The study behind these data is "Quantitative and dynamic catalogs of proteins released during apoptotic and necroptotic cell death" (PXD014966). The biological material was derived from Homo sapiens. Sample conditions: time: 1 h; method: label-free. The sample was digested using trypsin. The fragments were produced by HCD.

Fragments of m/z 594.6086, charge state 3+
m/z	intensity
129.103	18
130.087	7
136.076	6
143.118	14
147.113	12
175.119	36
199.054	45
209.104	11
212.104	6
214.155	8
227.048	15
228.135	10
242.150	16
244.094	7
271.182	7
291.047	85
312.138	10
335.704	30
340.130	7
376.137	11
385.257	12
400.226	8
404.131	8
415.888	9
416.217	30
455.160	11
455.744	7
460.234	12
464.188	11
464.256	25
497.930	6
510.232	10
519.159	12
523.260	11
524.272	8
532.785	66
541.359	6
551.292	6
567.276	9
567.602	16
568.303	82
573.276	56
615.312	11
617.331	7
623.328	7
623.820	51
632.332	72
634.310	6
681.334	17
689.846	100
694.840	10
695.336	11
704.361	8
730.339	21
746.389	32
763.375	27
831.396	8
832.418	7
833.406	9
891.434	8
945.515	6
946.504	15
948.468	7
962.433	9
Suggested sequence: C[Pyro-carbamidomethyl]M[Oxidation]IDQAHQEERPIR
ID confidence: fairly confident
Competing matches: none
Mods: cyclised carbamidomethylation on C1 and oxidation on M2; Monoisotopic mass: 1780.7985 Da; Precursor mass error: +3.1 ppm; Bond coverage: 11 of 13; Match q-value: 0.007; Source protein: Eukaryotic translation initiation factor 3 subunit K (EIF3K, Q9UBQ5); Residues: 87-100; Protein's organism: Homo sapiens; Residues whose order the peaks leave open: C1-M2, P12-I13
Peak labels:
mz,ion
689.85,y11++
291.05,b2
568.30,y9++
632.33,y10++
532.79,y8++
573.28,parent-CH4SO+++
623.82,y10-NH3++
175.12,y1
746.39,y12++
335.70,y5++
464.26,y7++
681.33,y11-NH3++
227.05,b2-CH4SO
385.26,y3
460.23,y11+++
519.16,b4
376.14,a3
455.16,b4-CH4SO
209.10,int(AH)
404.13,b3
400.23,y6++
524.27,y8-NH3++
271.18,y4++
244.09,int(DQ)
623.33,y10-H2O++
455.74,y7-NH3++
340.13,b3-CH4SO
541.36,y4
497.93,y12+++